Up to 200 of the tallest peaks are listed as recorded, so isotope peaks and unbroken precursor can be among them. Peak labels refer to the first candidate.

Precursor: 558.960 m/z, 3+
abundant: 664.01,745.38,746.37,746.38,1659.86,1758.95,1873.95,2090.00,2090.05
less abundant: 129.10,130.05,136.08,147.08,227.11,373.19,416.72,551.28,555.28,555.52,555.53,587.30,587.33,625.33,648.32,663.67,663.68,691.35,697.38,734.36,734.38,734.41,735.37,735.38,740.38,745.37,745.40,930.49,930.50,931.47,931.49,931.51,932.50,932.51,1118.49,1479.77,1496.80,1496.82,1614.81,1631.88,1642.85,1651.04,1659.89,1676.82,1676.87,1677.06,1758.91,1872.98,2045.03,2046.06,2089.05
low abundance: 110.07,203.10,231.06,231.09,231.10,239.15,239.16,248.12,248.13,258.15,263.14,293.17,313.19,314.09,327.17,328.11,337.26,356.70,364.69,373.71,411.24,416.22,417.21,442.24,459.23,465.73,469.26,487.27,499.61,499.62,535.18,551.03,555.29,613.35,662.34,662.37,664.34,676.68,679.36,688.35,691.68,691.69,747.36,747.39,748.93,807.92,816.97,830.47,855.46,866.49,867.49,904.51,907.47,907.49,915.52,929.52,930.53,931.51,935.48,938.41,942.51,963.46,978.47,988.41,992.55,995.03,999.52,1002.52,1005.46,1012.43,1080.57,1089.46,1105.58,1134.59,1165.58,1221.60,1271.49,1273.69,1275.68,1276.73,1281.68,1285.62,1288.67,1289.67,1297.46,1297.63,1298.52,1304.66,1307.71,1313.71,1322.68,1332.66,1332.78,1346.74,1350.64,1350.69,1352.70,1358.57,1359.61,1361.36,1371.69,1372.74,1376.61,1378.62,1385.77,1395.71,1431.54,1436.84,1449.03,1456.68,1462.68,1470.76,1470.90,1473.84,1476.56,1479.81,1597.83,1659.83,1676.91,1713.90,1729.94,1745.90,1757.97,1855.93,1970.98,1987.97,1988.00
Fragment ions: y_5 (551.28), y_6 +P (648.32), y_7 +P (745.37), y_7²⁺ (373.19), y_12 (1288.67), b_2 +KE (258.15), b_5 +ESL (587.30), b_6 +F (734.38), b_7²⁺ +P (416.22), b_8 +V (930.49), y_7-NH3²⁺ (364.69), b_12-NH3 (1322.68), b_6 iso1 (735.37), b_6 iso1 (735.38), y_12 iso1 (1289.67)
Shortlist:
* KEESLFPVPPSKETS [high]
Modified residues: none | Theoretical neutral mass: 1673.8512 Da | Intensity explained: 11% | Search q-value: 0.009

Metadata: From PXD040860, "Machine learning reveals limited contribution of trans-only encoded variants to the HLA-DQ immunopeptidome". Origin (species): Homo sapiens. Recorded for this sample: run type: fraction series; strain: IHW09061; material: HLA-homozygous B lymphoblastoid cells; medium: RPMI with 15% fetal bovine serum and sodium pyruvate; extract: HLA-DQ-bound peptides (SPVL3 antibody affinity eluate); fraction: RP-HPLC fraction 20. Digestion: none; peptides measured without protease treatment. The instrument in this experiment was TripleTOF 5600.